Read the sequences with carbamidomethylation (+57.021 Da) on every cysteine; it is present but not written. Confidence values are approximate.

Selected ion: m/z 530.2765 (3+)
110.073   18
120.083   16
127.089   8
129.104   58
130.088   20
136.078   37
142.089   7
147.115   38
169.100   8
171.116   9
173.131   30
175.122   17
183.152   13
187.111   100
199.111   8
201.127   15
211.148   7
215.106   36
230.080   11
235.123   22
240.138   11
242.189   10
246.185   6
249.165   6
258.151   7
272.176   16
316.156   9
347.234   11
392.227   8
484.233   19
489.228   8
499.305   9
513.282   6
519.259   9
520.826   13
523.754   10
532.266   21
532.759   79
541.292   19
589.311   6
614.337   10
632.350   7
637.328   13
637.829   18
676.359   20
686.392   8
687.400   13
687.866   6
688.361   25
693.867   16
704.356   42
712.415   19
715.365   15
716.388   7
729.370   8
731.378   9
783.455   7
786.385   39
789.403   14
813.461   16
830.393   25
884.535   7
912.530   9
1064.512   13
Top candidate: VRGNGGYVGDDNIPR - probable, 90%
Mods: none
Monoisotopic mass: 1587.7754 Da
Precursor mass error: +20.3 ppm
Intensity explained: 19%
Cleavages seen: 8 of 14
Precursor neutral mass: 1587.808 Da
Order not fixed by the main ion series: V1-G6, N12-I13
Assigned peaks:
110.073   18 [n/a]
120.083   16 [n/a]
127.089   8 [n/a]
129.104   58 [n/a]
130.088   20 [n/a]
136.078   37 [Imm-Y]
142.089   7 [n/a]
147.115   38 [n/a]
169.100   8 [n/a]
171.116   9 [n/a]
173.131   30 [n/a]
175.122   17 [y1+]
183.152   13 [n/a]
187.111   100 [n/a]
199.111   8 [n/a]
201.127   15 [n/a]
211.148   7 [n/a]
215.106   36 [n/a]
230.080   11 [n/a]
235.123   22 [n/a]
240.138   11 [n/a]
242.189   10 [n/a]
246.185   6 [n/a]
249.165   6 [n/a]
258.151   7 [n/a]
272.176   16 [y2+]
316.156   9 [n/a]
347.234   11 [n/a]
392.227   8 [n/a]
484.233   19 [n/a]
489.228   8 [n/a]
499.305   9 [y4+]
513.282   6 [n/a]
519.259   9 [n/a]
520.826   13 [n/a]
523.754   10 [n/a]
532.266   21 [n/a]
532.759   79 [n/a]
541.292   19 [b6+]
589.311   6 [n/a]
614.337   10 [y5+]
632.350   7 [n/a]
637.328   13 [n/a]
637.829   18 [n/a]
676.359   20 [a7+]
686.392   8 [n/a]
687.400   13 [n/a]
687.866   6 [n/a]
688.361   25 [n/a]
693.867   16 [n/a]
704.356   42 [b7+]
712.415   19 [n/a]
715.365   15 [n/a]
716.388   7 [n/a]
729.370   8 [y6+]
731.378   9 [n/a]
783.455   7 [n/a]
786.385   39 [y7+]
789.403   14 [n/a]
813.461   16 [n/a]
830.393   25 [n/a]
884.535   7 [n/a]
912.530   9 [n/a]
1064.512   13 [n/a]

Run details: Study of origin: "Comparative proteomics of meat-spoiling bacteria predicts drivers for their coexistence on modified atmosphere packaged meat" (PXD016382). Experimental condition: material: bacterial cells; medium: meat simulation medium; time: exponential growth phase. Digestion protease: trypsin. These are HCD spectra acquired on Q Exactive HF-X.